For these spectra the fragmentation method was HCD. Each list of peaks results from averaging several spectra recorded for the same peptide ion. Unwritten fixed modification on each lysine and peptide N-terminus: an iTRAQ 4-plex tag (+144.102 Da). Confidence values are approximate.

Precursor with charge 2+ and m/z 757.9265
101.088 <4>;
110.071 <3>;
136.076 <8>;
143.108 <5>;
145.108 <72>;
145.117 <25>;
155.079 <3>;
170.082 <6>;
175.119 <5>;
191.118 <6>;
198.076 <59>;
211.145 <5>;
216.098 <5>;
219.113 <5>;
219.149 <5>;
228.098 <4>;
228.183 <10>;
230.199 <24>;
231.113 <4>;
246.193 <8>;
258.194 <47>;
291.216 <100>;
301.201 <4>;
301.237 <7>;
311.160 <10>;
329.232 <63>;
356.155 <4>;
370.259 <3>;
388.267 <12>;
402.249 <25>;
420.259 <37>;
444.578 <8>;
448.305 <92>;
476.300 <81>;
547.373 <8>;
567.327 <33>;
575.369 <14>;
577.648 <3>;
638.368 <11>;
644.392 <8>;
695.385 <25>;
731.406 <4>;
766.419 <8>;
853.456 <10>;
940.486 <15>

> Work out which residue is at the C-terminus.
Lysine, i.e. K.

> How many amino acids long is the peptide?
It has 12 residues.

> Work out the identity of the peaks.
y1+ (291.216), y2+ (420.259), y3+ (567.327), y4+ (638.368), y5+ (695.385), y6+ (766.419), y7+ (853.456), y8+ (940.486), b1+ (258.194), b2+ (329.232), b3+ (476.300), b4+ (575.369), y2-H2O+ (402.249), b5-H2O+ (644.392), a1+ (230.199), a2+ (301.237), a3+ (448.305), a4+ (547.373), int AF-CO (191.118), int SAG (216.098), int AF (219.113), intact tag (145.108)

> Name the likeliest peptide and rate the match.
LAFVSSAGAFEK (99%)

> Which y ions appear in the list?
y1, y2, y3, y4, y5, y6, y7 and y8.

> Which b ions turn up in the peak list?
b1, b2, b3 and b4.

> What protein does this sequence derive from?
Thylakoid lumenal 16.5 kDa protein, chloroplastic (At4g02530, O22773), residues 191 to 202.

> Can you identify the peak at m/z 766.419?
That's y6+ at m/z 766.419, in other words the last 6 residues (AGAFEK), charge 1+.